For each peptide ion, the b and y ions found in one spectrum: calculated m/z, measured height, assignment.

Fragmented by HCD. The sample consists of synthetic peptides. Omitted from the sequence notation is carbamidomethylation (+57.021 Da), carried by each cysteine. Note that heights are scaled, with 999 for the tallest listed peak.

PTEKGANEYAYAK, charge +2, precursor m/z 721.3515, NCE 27
147.113	160	y1
199.108	120	b2
218.150	340	y2
328.150	250	b3
381.213	170	y3
456.245	250	b4
531.249	160	b10^2
557.780	220	y10^2
584.304	110	b6
622.301	240	y11^2
672.825	639	y12^2
929.436	170	y8
986.458	999	y9
1061.490	130	b10
1114.553	260	y10
1224.553	230	b11
1243.595	270	y11
1295.590	230	b12

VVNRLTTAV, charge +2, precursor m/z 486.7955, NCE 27
118.086	400	y1
189.123	450	y2
199.144	260	b2
290.171	80	y3
342.214	50	b6^2
391.219	30	y4
392.737	70	b7^2
428.256	80	b8^2
437.261	20	y8^2
469.288	140	b4
582.372	130	b5
660.404	50	y6
683.420	400	b6
774.447	999	y7
784.468	709	b7
855.505	899	b8
873.515	230	y8

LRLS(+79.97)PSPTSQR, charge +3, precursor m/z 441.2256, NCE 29
175.119	70	y1
270.192	90	b2
294.659	460	y5^2
303.178	30	y2
367.683	50	b6^2
383.277	30	b3
390.210	230	y3
491.257	360	y4
550.275	40	b4
588.310	999	y5
675.342	20	y6
734.360	20	b6

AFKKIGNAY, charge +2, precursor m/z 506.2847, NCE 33
182.081	999	y1
219.113	250	b2
253.118	370	y2
323.208	10	b6^2
347.208	50	b3
367.161	20	y3
380.229	140	b7^2
397.232	250	y7^2
415.748	110	b8^2
424.183	20	y4
470.766	450	y8^2
475.303	70	b4
537.267	110	y5
588.387	150	b5
645.408	100	b6
665.362	619	y6
759.451	230	b7
793.457	939	y7
830.488	140	b8
940.525	80	y8

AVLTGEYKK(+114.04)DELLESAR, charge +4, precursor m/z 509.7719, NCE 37
171.113	410	b2
175.119	250	y1
246.156	90	y2
284.197	30	b3
288.161	20	y5^2
333.188	539	y3
344.703	10	y6^2
385.245	10	b4
462.231	999	y4
575.315	809	y5
587.807	20	y9^2
610.320	10	b10^2
651.854	270	y10^2
688.399	320	y6
733.386	280	y11^2
734.372	60	b7
797.907	100	y12^2
817.441	250	y7
826.418	290	y13^2
876.942	270	y14^2
932.468	460	y8
933.484	220	y15^2
1174.606	370	y9
1302.701	60	y10
1465.765	10	y11

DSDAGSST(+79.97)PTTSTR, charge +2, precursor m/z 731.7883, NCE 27
175.119	70	y1
203.066	130	b2
276.167	70	y2
318.093	629	b3
363.199	200	y3
389.130	340	b4
446.152	230	b5
464.246	160	y4
509.216	40	y9^2
533.184	270	b6
537.727	100	y10^2
565.294	50	y5
573.245	230	y11^2
620.216	50	b7
630.759	80	y12^2
662.347	999	y6
843.361	130	y7
930.393	500	y8
1017.425	390	y9
1074.446	849	y10
1145.483	140	y11
1260.510	50	y12